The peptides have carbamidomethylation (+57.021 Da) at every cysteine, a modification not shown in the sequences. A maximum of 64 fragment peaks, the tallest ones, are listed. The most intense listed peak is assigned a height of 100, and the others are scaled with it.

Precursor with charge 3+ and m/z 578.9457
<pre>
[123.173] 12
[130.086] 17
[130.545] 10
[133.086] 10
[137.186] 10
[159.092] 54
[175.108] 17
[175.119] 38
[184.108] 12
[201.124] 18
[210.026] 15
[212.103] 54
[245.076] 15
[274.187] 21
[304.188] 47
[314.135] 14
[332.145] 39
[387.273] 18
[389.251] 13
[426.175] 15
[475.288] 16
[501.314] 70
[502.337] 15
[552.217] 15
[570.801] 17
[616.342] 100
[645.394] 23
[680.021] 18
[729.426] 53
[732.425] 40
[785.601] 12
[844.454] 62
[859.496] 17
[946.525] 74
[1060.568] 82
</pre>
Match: TTEMLDEADLDNLVR
Match confidence: 99%
Monoisotopic mass: 1733.8142 Da
Precursor mass error: +0.6 ppm
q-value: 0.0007
Organism: Synechocystis sp.
Neutral mass: 1733.815 Da
Labelled peaks: y1 (175.119), y2 (274.187), y3 (387.273), y4 (501.314), y5 (616.342), y6 (729.426), y7 (844.454), b3 (332.145), b3-18 (314.135), a2 (175.108), internal DE (245.076)

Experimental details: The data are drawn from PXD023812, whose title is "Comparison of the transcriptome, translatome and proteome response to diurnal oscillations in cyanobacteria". The biological source of the sample is Synechocystis sp. PCC 6803 substr. GT-I. Experimental condition: strain: PCC 6803 substrain GT-I; material: cells; medium: BG-11; setting: turbidostat photobioreactor, artificial day-night light regime, 7% CO2. Cleavage enzyme: trypsin. The instrument was Q Exactive HF, and the fragmentation method was HCD.